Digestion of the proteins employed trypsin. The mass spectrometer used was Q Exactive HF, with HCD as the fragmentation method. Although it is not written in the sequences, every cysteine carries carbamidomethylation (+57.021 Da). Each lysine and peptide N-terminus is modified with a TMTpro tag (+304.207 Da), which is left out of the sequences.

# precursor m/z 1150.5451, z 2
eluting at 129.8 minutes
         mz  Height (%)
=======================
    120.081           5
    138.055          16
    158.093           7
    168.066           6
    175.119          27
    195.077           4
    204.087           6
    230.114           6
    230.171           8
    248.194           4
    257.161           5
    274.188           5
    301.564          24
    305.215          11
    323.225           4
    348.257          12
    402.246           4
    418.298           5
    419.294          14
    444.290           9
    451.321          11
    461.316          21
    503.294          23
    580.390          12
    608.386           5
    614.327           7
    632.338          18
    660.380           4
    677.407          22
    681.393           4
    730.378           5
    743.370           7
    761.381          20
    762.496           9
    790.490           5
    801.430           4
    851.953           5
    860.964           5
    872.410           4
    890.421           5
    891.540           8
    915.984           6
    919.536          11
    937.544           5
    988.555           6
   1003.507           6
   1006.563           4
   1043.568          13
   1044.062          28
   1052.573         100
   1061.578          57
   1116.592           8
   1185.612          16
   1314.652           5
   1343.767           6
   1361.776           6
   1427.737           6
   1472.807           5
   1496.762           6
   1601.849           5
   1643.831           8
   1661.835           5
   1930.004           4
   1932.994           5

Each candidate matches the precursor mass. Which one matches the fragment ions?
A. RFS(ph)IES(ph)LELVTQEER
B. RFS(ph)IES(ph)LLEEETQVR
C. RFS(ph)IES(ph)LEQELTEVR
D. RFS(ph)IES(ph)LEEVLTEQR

B, i.e. RFS(ph)IES(ph)LLEEETQVR. Ion types: b and y; matched: 6 for A, 11 for B, 6 for C and 5 for D.

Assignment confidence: 99%
Marked peaks: immonium F 120.081 | y(1)-NH3 158.093 | y(1) 175.119 | y(2)-NH3 257.161 | y(2) 274.188 | intact tag 305.215 | y(3) 402.246 | b(1) 461.316 | y(4) 503.294 | a(2) 580.390 | b(2) 608.386 | y(5)-H2O 614.327 | y(5) 632.338 | b(3)-H3PO4 677.407 | y(6)-H2O 743.370 | y(6) 761.381 | b(4)-H3PO4 790.490 | y(7)-H2O 872.410 | y(7) 890.421 | b(5)-H3PO4 919.536 | y(8) 1003.507 | y(9) 1116.592 | y(10)-H3PO4 1185.612 | y(11)-H3PO4 1314.652 | y(12)-H3PO4 1427.737